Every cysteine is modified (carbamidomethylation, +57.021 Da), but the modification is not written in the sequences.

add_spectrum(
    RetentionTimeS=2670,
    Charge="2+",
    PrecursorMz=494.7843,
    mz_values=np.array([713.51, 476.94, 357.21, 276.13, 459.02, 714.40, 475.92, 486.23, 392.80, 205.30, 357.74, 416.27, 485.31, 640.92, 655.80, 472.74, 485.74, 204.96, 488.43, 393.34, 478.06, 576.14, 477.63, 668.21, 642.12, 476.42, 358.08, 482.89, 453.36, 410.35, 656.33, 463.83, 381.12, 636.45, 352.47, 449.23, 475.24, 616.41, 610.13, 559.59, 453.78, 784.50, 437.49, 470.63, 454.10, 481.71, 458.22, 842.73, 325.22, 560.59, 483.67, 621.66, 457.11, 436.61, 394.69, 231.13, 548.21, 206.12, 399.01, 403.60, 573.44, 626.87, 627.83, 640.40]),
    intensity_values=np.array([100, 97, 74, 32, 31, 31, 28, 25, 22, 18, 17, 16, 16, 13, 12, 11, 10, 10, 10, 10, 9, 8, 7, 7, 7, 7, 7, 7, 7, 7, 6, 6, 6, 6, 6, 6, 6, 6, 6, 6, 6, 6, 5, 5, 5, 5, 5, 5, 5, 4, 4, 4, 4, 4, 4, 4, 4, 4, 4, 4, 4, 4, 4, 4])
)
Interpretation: FGAPSLLQR (0.95)
PTMs: none; Formula: C45H73N13O12; Explained intensity: 39%; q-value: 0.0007
Labelled peaks:
416.27: y3
616.41: y5
713.51: y6
357.21: y6++
784.50: y7
392.80: y7++
205.30: b2
276.13: b3
573.44: b6
485.74: parent-H2O++
714.40: y6 iso1

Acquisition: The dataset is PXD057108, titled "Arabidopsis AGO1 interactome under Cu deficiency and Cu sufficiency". The sample derives from Arabidopsis thaliana. Seedlings grown 12 days on Cu-sufficient or Cu-deficient plates; TST-AGO1 complexes purified on Strep-Tactin XT; short SDS-PAGE, in-gel trypsin digestion, C18 desalting; nanoLC C18 60 min gradient, Orbitrap Fusion positive DDA Top50 with CID ion-trap MS/MS. Conditions of this sample: strain: Col-0; material: seedlings; time: 12 days growth; extract: Strep-Tactin affinity purification of TST-AGO1 complexes. The protein sample was treated with trypsin for digestion. Instrument: Orbitrap Fusion (fragmentation by CID). Fragment masses are of low resolution, good to about 0.5 m/z.